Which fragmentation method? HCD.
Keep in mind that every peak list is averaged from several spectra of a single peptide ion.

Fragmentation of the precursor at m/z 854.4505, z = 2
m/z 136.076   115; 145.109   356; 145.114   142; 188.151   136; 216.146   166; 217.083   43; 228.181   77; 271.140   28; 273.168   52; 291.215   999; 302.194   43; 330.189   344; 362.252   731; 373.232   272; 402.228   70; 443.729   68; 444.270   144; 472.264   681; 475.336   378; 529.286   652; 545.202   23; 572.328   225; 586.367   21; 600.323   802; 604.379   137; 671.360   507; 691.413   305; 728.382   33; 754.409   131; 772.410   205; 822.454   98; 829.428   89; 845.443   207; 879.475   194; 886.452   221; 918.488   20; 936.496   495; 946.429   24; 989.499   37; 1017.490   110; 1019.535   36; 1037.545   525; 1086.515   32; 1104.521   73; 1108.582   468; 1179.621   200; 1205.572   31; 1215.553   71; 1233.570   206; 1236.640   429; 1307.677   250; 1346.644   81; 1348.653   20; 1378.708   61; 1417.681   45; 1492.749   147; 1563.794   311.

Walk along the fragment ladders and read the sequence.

For precursor m/z 854.4505 and charge 2+: neutral mass 1706.886 Da.

y-ion ladder, read starting at the C-terminus, from H2O plus a proton (19.018):
y1 291.215: +272.197 = K(+144.10)
y2 362.252: +71.037 = A
y3 475.336: +113.084 = L/I
y4 604.379: +129.043 = E
y5 691.413: +87.034 = S
y6 822.454: +131.041 = M
y7 879.475: +57.021 = G
y8 936.496: +57.021 = G
y9 1037.545: +101.049 = T
y10 1108.582: +71.037 = A
y11 1179.621: +71.039 = A
y12 1236.640: +57.019 = G
y13 1307.677: +71.037 = A
y14 1378.708: +71.031 = A
y(n) 1492.749: +114.041 = a mass that would fit N, or G + G
Last y -> MH+ (whole peptide): 215.14 = A with the terminal +144.10

b ions in order from the N-terminus, measured from a proton (1.007):
b1 216.146: +215.139 = A with the terminal +144.10
b2 273.168: +57.022 = G
b3 330.189: +57.021 = G
b5 472.264: +142.075 = a mass that would fit A + A
b6 529.286: +57.022 = G
b7 600.323: +71.037 = A
b8 671.360: +71.037 = A
b9 772.410: +101.050 = T
b10 829.428: +57.018 = G
b11 886.452: +57.024 = G
b12 1017.490: +131.038 = M
b13 1104.521: +87.031 = S
b14 1233.570: +129.049 = E
b15 1346.644: +113.074 = L/I
b16 1417.681: +71.037 = A
Taking water and the last b ion from MH+ leaves 272.20 = K(+144.10)

The match is the peptide (+144.10)-AGGAAGAATGGMSEIAK(+144.10). Its calculated mass is 1706.887 Da. Caveat: nothing in these steps tells L from I.

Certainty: 0.99
Fragment ions:
- y1, 291.215
- b7, 600.323
- y2, 362.252
- b5, 472.264
- b6, 529.286
- y9, 1037.545
- b8, 671.360
- y8, 936.496
- y10, 1108.582
- y12, 1236.640
- y3, 475.336
- tag ion, 145.109
- b3, 330.189
- y5, 691.413
- y13, 1307.677
- a7, 572.328
- b11, 886.452
- prec-H2O 2+, 845.443
- b14, 1233.570
- b9, 772.410
- y11, 1179.621
- y7, 879.475
- b1, 216.146
- y16, 1492.749
- a5, 444.270
- y4, 604.379
- a1, 188.151
- b12, 1017.490
- y6, 822.454
- b10, 829.428
- b15, 1346.644
- b13, 1104.521
- b14-H2O, 1215.553
- y14, 1378.708
- b2, 273.168
- b16, 1417.681
- SE internal, 217.083
- a3, 302.194
- a12, 989.499
- y9-H2O, 1019.535
- b13-H2O, 1086.515
- a14, 1205.572
- AAGA internal, 271.140
- y4-H2O, 586.367
- y8-H2O, 918.488